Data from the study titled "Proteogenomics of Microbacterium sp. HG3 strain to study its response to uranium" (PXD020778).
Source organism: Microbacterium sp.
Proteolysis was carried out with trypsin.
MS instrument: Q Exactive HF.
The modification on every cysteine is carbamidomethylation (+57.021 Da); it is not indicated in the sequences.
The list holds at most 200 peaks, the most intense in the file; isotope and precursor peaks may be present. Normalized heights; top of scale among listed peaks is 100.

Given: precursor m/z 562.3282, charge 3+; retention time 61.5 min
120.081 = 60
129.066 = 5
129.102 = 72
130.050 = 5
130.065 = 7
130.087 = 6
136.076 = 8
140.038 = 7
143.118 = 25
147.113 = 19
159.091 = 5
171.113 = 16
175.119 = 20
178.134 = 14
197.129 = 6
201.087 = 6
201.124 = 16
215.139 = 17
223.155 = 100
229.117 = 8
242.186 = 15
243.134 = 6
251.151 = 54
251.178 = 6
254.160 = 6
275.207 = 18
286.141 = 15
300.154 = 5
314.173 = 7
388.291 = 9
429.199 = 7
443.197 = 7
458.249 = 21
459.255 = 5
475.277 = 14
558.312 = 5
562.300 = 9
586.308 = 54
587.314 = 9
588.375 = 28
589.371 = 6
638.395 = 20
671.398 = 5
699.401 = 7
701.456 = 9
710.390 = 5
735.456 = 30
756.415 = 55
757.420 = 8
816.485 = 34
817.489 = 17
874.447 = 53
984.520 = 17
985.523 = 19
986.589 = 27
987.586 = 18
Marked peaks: Imm-F 120.08, y1-H2O 129.10, y1-NH3 130.09, y1 147.11, b2 254.16, y2 275.21, internal GLD 286.14, internal DIA 300.15, internal IAE 314.17, y3 388.29, internal DIAE 429.20, b4 458.25, b4+i 459.26, a5 558.31, b5 586.31, b5+i 587.31, y5 588.38, a6 671.40, b6 699.40, y6 701.46, b7 756.42, b7+i 757.42, y7 816.49, y7+i 817.49, b9 984.52, b9+i 985.52, y9 986.59, y9+i 987.59
What it could be:
#1 RPGFQLGLDIAEIKK	99%
Modified residues: none
Elemental formula: C77H129N21O21
Calculated mass: 1683.9672 Da
Error: -2.6 ppm
Explained intensity: 53%
Precursor neutral mass: 1683.963 Da